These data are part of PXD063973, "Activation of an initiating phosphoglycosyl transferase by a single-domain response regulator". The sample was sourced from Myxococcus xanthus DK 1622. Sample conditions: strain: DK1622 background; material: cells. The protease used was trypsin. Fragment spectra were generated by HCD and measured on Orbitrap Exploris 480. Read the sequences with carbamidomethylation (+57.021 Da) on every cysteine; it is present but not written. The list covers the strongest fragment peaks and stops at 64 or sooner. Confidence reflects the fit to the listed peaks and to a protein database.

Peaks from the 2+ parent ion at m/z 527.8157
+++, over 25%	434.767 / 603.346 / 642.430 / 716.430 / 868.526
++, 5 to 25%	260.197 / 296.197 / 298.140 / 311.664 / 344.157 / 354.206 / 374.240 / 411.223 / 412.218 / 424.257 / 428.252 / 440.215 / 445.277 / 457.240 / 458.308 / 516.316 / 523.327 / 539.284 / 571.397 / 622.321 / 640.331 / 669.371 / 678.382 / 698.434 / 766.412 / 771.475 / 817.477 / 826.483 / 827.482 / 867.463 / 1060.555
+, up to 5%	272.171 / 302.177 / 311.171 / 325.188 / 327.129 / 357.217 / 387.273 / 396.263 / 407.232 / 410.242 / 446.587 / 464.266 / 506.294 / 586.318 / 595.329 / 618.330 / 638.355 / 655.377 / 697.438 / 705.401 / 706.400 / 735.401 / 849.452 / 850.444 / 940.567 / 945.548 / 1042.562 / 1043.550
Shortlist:
1. SVPEALALVR - almost certain
Modified residues: none
Elemental formula: C47H83N13O14
Calculated monoisotopic mass: 1053.6182 Da
Error: -1.3 ppm
Share of listed intensity explained: 37%
Bond coverage: 6 of 9
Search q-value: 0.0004
Protein: Triosephosphate isomerase (tpiA, Q1D8I9)
Location: 19-28
Protein's organism: Myxococcus xanthus
Precursor neutral mass: 1053.617 Da
Order not shown by the fragments: S1-V2, L8-R10
Explained peaks:
* 298.140 = PEA internal
* 387.273 = y3
* 411.223 = PEAL internal
* 434.767 = y8²⁺
* 458.308 = y4
* 571.397 = y5
* 642.430 = y6
* 771.475 = y7
* 868.526 = y8
Probably co-isolated: LNPVVDQTLSAANLK (3+, m/z 528.30): y2 260.197, b3 325.188, y3 374.240, b4 424.257, y4 445.277, y5 516.316, b5 523.327, y6 603.346, b6 638.355, y7 716.430, b7 766.412, y8 817.477, b8 867.463